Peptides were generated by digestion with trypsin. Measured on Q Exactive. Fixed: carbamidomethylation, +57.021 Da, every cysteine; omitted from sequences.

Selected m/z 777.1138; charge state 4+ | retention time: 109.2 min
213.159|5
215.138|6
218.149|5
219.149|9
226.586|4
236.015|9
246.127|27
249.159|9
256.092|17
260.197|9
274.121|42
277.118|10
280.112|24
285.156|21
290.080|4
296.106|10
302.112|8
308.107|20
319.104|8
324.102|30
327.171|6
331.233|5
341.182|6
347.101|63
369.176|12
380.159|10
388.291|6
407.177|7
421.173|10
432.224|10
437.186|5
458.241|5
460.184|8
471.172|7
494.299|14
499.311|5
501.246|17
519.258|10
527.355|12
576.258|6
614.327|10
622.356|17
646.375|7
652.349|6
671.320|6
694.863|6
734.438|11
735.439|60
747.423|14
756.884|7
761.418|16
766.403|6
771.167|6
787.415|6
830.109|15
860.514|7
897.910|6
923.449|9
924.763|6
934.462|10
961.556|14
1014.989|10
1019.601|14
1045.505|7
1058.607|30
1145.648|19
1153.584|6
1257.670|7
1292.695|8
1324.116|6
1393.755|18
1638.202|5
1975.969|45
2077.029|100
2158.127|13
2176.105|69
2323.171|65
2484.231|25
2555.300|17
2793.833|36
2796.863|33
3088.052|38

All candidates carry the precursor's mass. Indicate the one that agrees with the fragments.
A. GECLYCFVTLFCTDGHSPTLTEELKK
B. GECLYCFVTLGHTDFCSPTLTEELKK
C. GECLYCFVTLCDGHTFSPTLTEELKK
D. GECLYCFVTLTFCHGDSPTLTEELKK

Choice C, GECLYCFVTLCDGHTFSPTLTEELKK.

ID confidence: 0.99
Annotation: a3 (319.104); b3 (347.101); y3 (388.291); int. CFV (407.177); int. CLY (437.186); b4 (460.184); int. YCF (471.172); y5 (646.375); int. PTLTEE (671.320); y6 (747.423); y7 (860.514); y16-17(2+) (923.449); y8 (961.556); y9 (1058.607); y10 (1145.648); y20-17(2+) (1153.584); y11 (1292.695); y12 (1393.755); y17 (1975.969); y18 (2077.029); y19 (2176.105); y20 (2323.171)